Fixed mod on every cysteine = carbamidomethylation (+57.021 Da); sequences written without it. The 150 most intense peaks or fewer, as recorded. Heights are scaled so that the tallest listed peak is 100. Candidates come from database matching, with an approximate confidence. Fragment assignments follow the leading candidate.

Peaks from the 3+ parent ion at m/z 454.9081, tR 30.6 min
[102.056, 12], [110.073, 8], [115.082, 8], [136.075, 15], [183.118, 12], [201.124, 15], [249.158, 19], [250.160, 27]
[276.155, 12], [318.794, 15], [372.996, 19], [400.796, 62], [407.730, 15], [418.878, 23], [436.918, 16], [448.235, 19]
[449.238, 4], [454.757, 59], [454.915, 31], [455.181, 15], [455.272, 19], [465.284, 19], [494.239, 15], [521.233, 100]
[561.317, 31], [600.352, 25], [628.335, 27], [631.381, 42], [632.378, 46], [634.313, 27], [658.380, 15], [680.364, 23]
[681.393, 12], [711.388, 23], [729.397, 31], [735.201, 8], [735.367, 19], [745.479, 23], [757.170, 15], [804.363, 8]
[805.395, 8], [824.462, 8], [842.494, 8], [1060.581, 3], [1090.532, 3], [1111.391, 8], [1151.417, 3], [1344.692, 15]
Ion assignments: 276.155 (y2 +EK), 521.233 (y4 +NM), 634.313 (y5 +L), 735.367 (y6 +T), 465.284 (b4), 628.335 (b5 +Y), 729.397 (b6 +T), 842.494 (b7 +L), 711.388 (b6-H2O), 824.462 (b7-H2O), 600.352 (a5), 102.056 (immonium E), 110.073 (immonium H), 136.075 (immonium Y)
Rank 1: TLHLYTLNMEK
Probability correct: 0.99
PTMs: none
Monoisotopic mass: 1361.7013 Da
Mass error: +0.8 ppm
Matched intensity: 34%
Backbone bonds with an ion: 5 of 10
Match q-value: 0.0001
Source protein: Methylenetetrahydrofolate reductase (CEY00_Acc00387, A0A2R6S0G5)
Position in protein: 287-297
Species: Actinidia chinensis
Residues whose order the peaks leave open: T1-L4, N8-M9, E10-K11

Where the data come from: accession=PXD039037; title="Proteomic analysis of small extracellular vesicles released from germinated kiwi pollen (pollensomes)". Sampled organism(s): Actinidia chinensis. Recorded for this sample: material: extracellular vesicles from pollen; treatment: germinated pollen; medium: germination medium (10% sucrose, boric acid, calcium nitrate). The digesting enzyme was trypsin. MS/MS acquired on TripleTOF 6600.